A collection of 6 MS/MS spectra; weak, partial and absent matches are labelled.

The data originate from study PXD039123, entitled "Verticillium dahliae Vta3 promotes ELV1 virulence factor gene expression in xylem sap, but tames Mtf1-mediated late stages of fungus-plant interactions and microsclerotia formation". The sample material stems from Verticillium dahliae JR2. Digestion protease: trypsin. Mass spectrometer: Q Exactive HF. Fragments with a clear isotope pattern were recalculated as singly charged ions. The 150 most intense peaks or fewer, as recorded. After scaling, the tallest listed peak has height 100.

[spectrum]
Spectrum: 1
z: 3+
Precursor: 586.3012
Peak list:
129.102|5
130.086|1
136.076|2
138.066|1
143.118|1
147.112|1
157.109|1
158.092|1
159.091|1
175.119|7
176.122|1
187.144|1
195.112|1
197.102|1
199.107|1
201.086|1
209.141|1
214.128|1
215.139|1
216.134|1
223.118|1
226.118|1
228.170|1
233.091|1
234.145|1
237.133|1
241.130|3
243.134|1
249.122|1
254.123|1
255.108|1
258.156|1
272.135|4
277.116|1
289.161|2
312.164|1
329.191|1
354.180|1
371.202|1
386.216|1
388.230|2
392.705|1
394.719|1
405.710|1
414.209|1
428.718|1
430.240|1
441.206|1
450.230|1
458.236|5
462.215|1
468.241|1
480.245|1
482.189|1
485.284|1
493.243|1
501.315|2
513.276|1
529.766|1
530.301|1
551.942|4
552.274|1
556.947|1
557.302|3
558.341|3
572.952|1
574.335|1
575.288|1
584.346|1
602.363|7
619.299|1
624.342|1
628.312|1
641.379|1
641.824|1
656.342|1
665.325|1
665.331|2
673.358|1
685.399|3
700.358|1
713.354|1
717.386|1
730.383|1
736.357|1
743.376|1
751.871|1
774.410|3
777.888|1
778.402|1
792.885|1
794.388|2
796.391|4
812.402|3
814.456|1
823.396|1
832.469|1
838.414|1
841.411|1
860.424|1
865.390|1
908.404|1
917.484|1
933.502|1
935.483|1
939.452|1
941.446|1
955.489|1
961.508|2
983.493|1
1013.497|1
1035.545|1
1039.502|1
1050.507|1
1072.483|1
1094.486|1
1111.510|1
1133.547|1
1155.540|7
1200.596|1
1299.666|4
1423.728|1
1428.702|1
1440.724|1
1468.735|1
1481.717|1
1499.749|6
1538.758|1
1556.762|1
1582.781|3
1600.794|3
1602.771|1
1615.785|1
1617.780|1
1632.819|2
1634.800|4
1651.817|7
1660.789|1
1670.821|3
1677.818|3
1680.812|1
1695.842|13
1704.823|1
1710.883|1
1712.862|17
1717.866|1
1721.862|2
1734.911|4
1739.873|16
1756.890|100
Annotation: y1+ +R = 175.119; y2+ +N = 289.161; y3+ +V = 388.230; y4+ +L = 501.315; y5+ +T = 602.363; y6+ +D = 717.386; y7+ +G = 774.410; y10+ +KFE[Cation:Na] = 1200.596; y11+ +V = 1299.666; y12+ +E = 1428.702; y13+ +A = 1499.749; b2+ +TR = 258.156; b3+ +A = 329.191; b4+ +E = 458.236; b5+ +V = 557.302; b6+ +K = 685.399; b7+ +F = 832.469; b8+ +E[Cation:Na] = 983.493; b10+ +GD = 1155.540; b13+ +TLV = 1468.735; b14+ +N = 1582.781; y1-H2O+ = 157.109; y1-NH3+ = 158.092; y2-NH3+ = 272.135; y3-NH3+ = 371.202; y5-H2O+ = 584.346; y6-NH3+ = 700.358; y8-NH3+ = 908.404; y11-NH3++ = 641.824; b2-NH3+ = 241.130; b3-NH3+ = 312.164; b4-NH3+ = 441.206; b7-H2O+ = 814.456; a4+ = 430.240; precursor+ = 1756.890; y1+ M+1 = 176.122
Proposed peptide: TRAEVKFEGDTLVNR + a sodium ion in place of a proton (+21.982 Da) (site open)
Reliability: 90%
From protein: Green fluorescent protein (GFP, P42212)

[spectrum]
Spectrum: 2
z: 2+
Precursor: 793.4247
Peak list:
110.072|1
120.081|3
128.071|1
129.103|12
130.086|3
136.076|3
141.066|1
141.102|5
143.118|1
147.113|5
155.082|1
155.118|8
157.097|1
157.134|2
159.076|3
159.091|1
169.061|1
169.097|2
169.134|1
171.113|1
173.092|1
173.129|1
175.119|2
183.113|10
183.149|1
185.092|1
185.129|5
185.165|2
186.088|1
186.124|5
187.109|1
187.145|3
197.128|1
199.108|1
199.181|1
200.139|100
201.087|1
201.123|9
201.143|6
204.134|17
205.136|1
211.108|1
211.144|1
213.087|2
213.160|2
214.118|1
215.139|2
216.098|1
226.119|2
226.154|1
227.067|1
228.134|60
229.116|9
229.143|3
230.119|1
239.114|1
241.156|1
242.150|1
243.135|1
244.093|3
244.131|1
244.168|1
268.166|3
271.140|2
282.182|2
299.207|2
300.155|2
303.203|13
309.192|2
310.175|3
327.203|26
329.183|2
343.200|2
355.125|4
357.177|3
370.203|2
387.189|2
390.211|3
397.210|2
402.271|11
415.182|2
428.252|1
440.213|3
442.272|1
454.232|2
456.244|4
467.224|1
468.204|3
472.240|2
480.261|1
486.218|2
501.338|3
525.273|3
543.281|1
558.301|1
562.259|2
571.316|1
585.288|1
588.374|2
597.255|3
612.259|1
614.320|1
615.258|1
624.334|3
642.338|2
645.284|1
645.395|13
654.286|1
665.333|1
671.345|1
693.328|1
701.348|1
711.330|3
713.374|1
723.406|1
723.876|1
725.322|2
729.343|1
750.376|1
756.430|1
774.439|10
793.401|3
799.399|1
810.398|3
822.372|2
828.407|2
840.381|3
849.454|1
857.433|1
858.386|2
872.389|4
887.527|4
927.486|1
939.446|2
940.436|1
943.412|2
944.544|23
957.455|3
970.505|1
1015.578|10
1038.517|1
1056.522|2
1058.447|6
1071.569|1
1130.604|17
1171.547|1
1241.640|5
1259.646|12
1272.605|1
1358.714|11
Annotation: y1+ +K = 147.113; y2+ +G = 204.134; y3+ +V = 303.203; y4+ +V = 402.271; y5+ +V = 501.338; y6+ +S = 588.374; y7+ +G = 645.395; y8+ +E = 774.439; y9+ +L = 887.527; y10+ +G = 944.544; y11+ +A = 1015.578; y12+ +N[Deamidated] = 1130.604; y13+ +E = 1259.646; y14+ +V = 1358.714; b2+ +NI = 228.134; b3+ +V = 327.203; b4+ +E = 456.244; y1-H2O+ = 129.103; y1-NH3+ = 130.086; y2-H2O+ = 186.124; y2-NH3+ = 187.109; y8-H2O+ = 756.430; y13-H2O+ = 1241.640; y14-NH3++ = 671.345; b2-NH3+ = 211.108; b3-H2O+ = 309.192; b3-NH3+ = 310.175; a2+ = 200.139; a3+ = 299.207; a4+ = 428.252; internal GL-CO = 143.118; internal VG = 157.097; internal GL = 171.113; internal IV-CO = 185.165; internal VE-CO = 201.123; internal IV = 213.160; internal LE-CO = 215.139; internal GSV-H2O = 226.119; internal VE = 229.116; internal AGL = 242.150; internal LE = 243.135; internal N[Deamidated]AG = 244.093; internal GSV = 244.131; internal GLE = 300.155; internal GSVV = 343.200; internal N[Deamidated]AGL = 357.177; internal LEGS = 387.189; internal VEN[Deamidated]A = 415.182; a2+ M+1 = 201.143; y2+ M+1 = 205.136; internal VE M+1 = 230.119
Proposed peptide: NIVEN[Deamidated]AGLEGSVVVGK
Reliability: 99%
Bonds covered: 14 of 15; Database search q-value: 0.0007

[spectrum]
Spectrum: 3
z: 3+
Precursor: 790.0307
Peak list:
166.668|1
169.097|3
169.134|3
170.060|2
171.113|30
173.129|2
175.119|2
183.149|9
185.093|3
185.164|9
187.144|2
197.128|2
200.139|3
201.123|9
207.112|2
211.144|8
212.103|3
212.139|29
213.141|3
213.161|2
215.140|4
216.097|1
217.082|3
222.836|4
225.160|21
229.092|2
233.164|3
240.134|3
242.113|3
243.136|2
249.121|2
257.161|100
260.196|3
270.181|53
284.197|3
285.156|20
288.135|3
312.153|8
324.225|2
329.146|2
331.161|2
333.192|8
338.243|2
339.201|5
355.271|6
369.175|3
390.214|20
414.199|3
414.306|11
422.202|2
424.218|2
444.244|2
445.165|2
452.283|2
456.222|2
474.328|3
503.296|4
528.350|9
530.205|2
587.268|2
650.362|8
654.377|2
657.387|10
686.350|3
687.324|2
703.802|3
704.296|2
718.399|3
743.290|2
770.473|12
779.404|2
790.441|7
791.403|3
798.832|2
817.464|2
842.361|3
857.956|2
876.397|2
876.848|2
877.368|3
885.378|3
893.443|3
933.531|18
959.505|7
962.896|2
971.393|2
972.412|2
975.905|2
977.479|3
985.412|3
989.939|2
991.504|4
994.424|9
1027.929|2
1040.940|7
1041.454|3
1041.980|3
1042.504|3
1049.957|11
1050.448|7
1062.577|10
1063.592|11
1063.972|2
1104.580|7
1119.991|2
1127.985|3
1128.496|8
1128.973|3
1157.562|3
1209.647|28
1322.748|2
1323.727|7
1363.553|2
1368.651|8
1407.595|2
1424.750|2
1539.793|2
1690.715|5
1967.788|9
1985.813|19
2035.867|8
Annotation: y2+ +WK = 333.192; y3+ +G = 390.214; y4+ +L = 503.296; y5+ +F = 650.362; y6+ +E = 779.404; y7+ +N = 893.443; y9+ +YT = 1157.562; y11+ +PN = 1368.651; y14++ +SFE[Cation:Ca] = 885.378; y16+ +SE = 1985.813; y17++ +L = 1049.957; y19++ +GV = 1127.985; b2+ +LG = 171.113; b3+ +V = 270.181; b18+ = 2035.867; y8-NH3+ = 977.479; y14-NH3++ = 876.848; y16-H2O+ = 1967.788; y17-H2O++ = 1040.940; y17-NH3++ = 1041.454; b5-H2O+ = 452.283
Proposed peptide: LGVLSESFEPNYTNEFLGWK, carrying a calcium ion in place of two protons (+37.947 Da) at an undetermined site
Reliability: 90%

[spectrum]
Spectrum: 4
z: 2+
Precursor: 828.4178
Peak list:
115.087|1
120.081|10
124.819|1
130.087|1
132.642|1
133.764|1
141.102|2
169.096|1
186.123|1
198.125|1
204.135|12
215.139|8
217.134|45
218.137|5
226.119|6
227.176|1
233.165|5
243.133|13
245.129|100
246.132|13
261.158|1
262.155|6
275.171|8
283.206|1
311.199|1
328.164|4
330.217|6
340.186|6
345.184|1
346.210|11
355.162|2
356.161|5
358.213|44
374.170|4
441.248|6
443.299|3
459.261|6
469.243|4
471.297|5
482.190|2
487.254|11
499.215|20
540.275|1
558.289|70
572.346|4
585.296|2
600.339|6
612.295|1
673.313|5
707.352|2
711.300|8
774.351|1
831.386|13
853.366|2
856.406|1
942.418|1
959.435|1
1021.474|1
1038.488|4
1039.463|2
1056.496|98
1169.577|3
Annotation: nothing assigned
Proposed peptide: no peptide assigned

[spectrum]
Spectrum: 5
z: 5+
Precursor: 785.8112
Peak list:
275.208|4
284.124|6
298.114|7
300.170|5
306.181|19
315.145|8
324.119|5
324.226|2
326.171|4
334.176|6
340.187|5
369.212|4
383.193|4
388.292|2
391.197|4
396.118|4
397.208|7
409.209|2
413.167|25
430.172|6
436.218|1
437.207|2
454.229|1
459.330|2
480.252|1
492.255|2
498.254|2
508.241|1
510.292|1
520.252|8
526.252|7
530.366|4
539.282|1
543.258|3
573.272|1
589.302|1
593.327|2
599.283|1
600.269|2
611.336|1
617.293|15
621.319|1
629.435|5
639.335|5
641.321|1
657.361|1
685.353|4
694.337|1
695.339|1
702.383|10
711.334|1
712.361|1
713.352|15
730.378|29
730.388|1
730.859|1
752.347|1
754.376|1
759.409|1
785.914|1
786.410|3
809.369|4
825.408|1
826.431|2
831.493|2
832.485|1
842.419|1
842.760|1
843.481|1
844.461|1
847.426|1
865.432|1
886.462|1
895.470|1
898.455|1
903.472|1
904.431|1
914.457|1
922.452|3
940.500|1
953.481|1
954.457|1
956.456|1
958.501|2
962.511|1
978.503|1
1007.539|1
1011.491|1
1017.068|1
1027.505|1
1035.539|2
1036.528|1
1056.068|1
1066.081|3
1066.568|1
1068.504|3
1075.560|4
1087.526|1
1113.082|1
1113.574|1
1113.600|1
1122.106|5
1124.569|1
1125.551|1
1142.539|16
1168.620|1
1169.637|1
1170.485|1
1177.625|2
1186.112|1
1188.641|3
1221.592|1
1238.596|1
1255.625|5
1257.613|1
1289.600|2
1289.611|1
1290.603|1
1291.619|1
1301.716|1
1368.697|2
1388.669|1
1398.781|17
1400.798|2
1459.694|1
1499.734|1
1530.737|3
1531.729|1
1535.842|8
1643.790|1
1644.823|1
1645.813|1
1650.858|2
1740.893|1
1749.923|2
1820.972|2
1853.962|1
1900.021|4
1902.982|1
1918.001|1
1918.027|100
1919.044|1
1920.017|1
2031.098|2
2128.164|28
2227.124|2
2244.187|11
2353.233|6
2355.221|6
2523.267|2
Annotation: y2+ +KK = 275.208; y3+ +L = 388.292; y4+ +A = 459.330; y5+ +A = 530.366; y6+ +V = 629.435; y8+ +SD = 831.493; y10+ +DE = 1075.560; y11+ +I = 1188.641; y12+ +L = 1301.716; y13+ +P = 1398.781; y14+ +H = 1535.842; y15+ +D = 1650.858; y16+ +V = 1749.923; y17+ +A = 1820.972; y18+ +P = 1918.027; y19+ +I = 2031.098; y20+ +P = 2128.164; y21++ +D = 1122.106; b2+ +[Carbamidomethyl]-YL = 334.176; b3+ +G = 391.197; b5+ +PE = 617.293; b6+ +I = 730.378; b9+ +PAE = 1027.505; b10+ +D = 1142.539; b11+ +L = 1255.625; b12+ +L = 1368.697; y18-H2O+ = 1900.021; y19-NH3++ = 1007.539; y20-NH3++ = 1056.068; y21-H2O++ = 1113.082; y21-NH3++ = 1113.574; y22-H2O+ = 2353.233; y22-NH3++ = 1177.625; b5-H2O+ = 599.283; b6-H2O+ = 712.361; a2+ = 306.181; a6+ = 702.383; internal GPE = 284.124; internal LW = 300.170; internal WQ = 315.145; internal PLI = 324.226; internal DPI = 326.171; internal PEI = 340.187; internal PAVD = 383.193; internal LGPE = 397.208; internal PAED = 413.167; internal WQD = 430.172; internal QDPI = 454.229; internal PAVDH = 520.252; internal PAEDL = 526.252; internal LWQD = 543.258; internal PIPAVD = 593.327; internal PAEDLL = 639.335; y18+ M+1 = 1919.044
Proposed peptide: [Carbamidomethyl]-YLGPEIPAEDLLWQDPIPAVDHPLIDESDVAALKK
Reliability: 70%

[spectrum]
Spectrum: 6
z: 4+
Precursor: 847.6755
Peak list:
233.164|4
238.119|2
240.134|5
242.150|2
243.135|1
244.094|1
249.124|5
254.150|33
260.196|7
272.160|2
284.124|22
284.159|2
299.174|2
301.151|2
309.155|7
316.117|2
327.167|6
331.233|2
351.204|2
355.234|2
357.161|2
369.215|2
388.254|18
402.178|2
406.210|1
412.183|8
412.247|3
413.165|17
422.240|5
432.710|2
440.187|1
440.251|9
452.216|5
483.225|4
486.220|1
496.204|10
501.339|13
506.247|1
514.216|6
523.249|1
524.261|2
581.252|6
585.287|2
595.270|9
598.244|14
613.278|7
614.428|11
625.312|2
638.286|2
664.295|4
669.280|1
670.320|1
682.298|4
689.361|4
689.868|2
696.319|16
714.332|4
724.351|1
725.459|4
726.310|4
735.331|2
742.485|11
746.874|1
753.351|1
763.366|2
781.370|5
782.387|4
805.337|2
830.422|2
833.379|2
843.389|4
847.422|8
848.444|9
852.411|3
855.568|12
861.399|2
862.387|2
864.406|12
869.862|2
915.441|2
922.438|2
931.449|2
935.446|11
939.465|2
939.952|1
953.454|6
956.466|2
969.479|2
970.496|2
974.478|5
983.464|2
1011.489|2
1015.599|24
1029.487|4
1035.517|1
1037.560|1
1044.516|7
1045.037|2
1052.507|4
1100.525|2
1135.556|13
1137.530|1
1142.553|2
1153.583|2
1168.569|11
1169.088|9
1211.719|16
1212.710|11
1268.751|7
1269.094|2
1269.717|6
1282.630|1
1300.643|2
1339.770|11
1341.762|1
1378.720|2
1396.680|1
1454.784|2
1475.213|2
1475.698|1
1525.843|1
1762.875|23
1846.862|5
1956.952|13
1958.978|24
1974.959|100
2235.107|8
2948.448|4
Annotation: y2+ +LK = 260.196; y3+ +A = 331.233; y4+ +G = 388.254; y5+ +L = 501.339; y6+ +L = 614.428; y7+ +Q = 742.485; y8+ +L = 855.568; y9+ +C[Carbamidomethyl] = 1015.599; y11+ +PV = 1211.719; y12+ +G = 1268.751; y13+ +A = 1339.770; y14++ +D[Cation:Ca] = 746.874; y15++ +A = 782.387; y17+ +AQ = 1762.875; y18++ +D = 939.465; y19+ +P = 1974.959; y20++ +I = 1044.516; y21+ +F = 2235.107; y22++ +T = 1168.569; y28+ = 2948.448; b3+ +LSA = 272.160; b4+ +P = 369.215; b5+ +A = 440.251; b9+ = 852.411; b10+ +T = 953.454; b11+ +V = 1052.507; b12+ +T = 1153.583; b13+ +F = 1300.643; y7-NH3+ = 725.459; y19-H2O+ = 1956.952; y20-H2O++ = 1035.517; b3-H2O+ = 254.150; b4-H2O+ = 351.204; b5-H2O+ = 422.240; b10-H2O+ = 935.446; b12-H2O+ = 1135.556; b13-H2O+ = 1282.630; internal APA = 240.134; internal LQ = 242.150; internal TF = 249.124; internal PGE = 284.124; internal SAPA = 327.167; internal LQL = 355.234; internal PVC[Carbamidomethyl] = 357.161; internal C[Carbamidomethyl]LQ = 402.178; internal PDAQ = 412.183; internal PGEE = 413.165; internal PAPGE = 452.216; internal PGEET = 514.216; internal PAPGEE = 581.252; internal PGEETV = 613.278
Proposed peptide: LSAPAPGEETVTFIPDAQADAGPVC[Carbamidomethyl]LQLLGALK with a calcium ion in place of two protons (+37.947 Da) (unlocalised)
Reliability: 90%
From protein: Branched-chain-amino-acid aminotransferase (BJF96_g6365, A0A444RRT8)